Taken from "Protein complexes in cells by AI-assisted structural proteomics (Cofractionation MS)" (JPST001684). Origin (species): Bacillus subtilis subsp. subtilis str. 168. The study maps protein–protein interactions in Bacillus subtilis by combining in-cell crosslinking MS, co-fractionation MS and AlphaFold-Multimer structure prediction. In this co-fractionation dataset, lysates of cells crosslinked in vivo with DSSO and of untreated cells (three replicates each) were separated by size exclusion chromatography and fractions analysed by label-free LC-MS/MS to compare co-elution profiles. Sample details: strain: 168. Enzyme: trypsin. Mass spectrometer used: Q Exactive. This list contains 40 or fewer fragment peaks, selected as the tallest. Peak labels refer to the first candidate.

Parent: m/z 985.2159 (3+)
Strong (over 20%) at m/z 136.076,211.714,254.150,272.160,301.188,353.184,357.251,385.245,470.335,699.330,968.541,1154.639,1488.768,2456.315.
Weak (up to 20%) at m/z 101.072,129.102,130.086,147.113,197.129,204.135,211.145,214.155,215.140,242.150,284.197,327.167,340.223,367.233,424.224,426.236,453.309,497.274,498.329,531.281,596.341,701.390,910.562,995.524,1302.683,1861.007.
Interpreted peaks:
385.245 b4
301.188 y3
272.160 b3
357.251 a4
2456.315 y26
254.150 b3-H2O
968.541 y10
470.335 a5
1154.639 y12
327.167 int. PGTA
498.329 b5
197.129 b2-H2O
367.233 b4-H2O
147.113 y1
497.274 int. PGTAVA
701.390 y7
426.236 int. PGTAV
215.140 b2
129.102 y1-H2O
242.150 int. AVA
531.281 y5
211.145 int. LP
1861.007 y19
284.197 int. GLL
130.086 y1-NH3
204.135 y2
Ranked matches:
#1 LTGLLPGTAVAVANVDAHVSVPAVGITEPGK (prob. 0.90)
Modifications: none; Elemental formula: C132H221N35O41; Mass error: -0.9 ppm; Bond coverage: 12 of 30; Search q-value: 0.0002; Protein: Ribulokinase (araB, P94524); Protein's organism: Bacillus subtilis; Measured neutral mass: 2952.626 Da; Residues the ladder does not order: L1-T2, P6-V12, A13-V19, S20-V21, P22-V24, G25-I26, T27-E28